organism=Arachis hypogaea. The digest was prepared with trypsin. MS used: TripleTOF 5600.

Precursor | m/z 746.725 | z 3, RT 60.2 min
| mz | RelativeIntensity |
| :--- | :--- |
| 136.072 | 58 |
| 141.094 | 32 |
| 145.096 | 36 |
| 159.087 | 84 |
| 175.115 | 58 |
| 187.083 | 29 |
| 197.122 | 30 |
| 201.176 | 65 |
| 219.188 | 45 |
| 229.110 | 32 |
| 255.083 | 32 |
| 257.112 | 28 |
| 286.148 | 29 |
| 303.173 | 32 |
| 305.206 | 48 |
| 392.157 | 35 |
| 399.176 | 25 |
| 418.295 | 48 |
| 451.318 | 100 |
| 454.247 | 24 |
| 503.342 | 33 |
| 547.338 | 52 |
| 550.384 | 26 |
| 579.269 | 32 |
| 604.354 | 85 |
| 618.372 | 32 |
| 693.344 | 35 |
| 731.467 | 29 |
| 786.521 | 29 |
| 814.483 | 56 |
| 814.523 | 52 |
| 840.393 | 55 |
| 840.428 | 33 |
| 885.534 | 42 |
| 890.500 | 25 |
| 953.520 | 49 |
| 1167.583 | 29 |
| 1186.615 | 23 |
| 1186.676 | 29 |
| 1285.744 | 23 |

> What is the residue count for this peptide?
16 residues in total.

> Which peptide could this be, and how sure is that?
(itraq8)-LEGPIAWDVLFNFEQR [99%]

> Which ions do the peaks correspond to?
604.354 is b3; 814.483 is b5; 840.393 is y6; 547.338 is b2; 418.295 is b1; 885.534 is b6; 693.344 is y5; 303.173 is y2; 286.148 is y2-17; 1167.583 is y9